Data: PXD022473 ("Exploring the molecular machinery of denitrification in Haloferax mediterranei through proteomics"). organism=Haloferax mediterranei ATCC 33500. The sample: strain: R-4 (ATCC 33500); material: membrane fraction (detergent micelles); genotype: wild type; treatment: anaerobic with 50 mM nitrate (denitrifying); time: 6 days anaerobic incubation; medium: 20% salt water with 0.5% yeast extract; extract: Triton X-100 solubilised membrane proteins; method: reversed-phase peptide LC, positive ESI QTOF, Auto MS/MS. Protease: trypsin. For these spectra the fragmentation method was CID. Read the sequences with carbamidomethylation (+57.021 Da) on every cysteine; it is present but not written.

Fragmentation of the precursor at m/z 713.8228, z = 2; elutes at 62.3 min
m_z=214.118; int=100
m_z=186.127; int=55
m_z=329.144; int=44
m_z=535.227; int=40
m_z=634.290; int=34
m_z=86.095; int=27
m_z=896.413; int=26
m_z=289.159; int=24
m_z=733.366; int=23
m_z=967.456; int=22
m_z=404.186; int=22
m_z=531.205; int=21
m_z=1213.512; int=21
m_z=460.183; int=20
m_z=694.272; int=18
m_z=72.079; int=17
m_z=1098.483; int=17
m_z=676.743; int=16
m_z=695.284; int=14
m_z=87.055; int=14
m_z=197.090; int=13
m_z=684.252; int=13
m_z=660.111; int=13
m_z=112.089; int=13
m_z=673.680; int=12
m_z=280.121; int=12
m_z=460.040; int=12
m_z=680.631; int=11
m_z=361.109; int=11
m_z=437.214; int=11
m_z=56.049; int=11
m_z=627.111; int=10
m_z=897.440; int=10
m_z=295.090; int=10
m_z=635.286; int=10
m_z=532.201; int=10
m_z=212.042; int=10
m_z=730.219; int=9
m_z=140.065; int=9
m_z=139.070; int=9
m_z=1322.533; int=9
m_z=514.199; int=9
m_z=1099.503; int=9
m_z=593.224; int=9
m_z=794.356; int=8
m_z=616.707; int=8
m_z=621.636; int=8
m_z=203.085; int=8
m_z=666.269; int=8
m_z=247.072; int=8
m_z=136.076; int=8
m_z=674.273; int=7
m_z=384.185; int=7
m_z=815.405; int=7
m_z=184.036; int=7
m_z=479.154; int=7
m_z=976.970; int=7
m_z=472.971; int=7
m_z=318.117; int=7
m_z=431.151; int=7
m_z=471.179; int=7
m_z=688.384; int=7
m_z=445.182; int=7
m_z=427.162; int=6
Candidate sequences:
  NVDMAYVVMDNR [99%]
PTMs: none | Chemical formula: C59H95N17O20S2 | Backbone bonds with an ion: 9 of 11 | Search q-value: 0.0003 | From protein: 2-oxoacid ferredoxin oxidoreductase (korB, I3R2X2) | Organism: Haloferax mediterranei | Observed mass: 1425.631 Da | Stretches of unproven order: N1-V2, N11-R12
Peak labels: 72.079 -> immonium V; 87.055 -> a1; 136.076 -> immonium Y; 186.127 -> a2; 197.090 -> b2-NH3; 203.085 -> int. MA; 214.118 -> b2; 247.072 -> int. DM; 289.159 -> y2; 329.144 -> b3; 404.186 -> y3; 460.183 -> b4; 514.199 -> b5-NH3; 535.227 -> y4; 634.290 -> y5; 694.272 -> b6; 733.366 -> y6; 896.413 -> y7; 967.456 -> y8; 1098.483 -> y9; 1213.512 -> y10